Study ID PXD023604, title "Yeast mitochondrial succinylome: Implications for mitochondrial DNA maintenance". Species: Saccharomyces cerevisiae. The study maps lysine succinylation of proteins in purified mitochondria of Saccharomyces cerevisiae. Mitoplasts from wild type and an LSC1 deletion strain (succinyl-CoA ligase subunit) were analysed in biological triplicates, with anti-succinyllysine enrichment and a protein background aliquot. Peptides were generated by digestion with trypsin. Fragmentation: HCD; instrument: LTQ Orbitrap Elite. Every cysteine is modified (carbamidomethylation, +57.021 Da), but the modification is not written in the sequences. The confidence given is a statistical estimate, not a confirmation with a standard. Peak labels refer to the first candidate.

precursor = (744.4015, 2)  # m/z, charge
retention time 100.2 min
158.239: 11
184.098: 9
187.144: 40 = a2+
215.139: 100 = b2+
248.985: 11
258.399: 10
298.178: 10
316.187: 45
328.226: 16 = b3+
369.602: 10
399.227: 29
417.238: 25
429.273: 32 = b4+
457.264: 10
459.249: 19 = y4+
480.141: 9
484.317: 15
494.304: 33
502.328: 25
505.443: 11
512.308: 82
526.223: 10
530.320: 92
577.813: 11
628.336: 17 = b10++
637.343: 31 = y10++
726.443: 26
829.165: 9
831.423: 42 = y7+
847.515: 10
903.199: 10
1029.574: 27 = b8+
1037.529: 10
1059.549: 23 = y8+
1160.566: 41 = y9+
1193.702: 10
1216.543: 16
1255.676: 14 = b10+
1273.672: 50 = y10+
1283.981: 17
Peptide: TILTK(+100.02)SERPELT [90%]
Modified residues: succinylation on K5
Protein match: Probable electron transfer flavoprotein subunit alpha, mitochondrial (AIM45, Q12480)
Location: 211-222
Measured neutral mass: 1486.788 Da
Specificity: one end was not made by the enzyme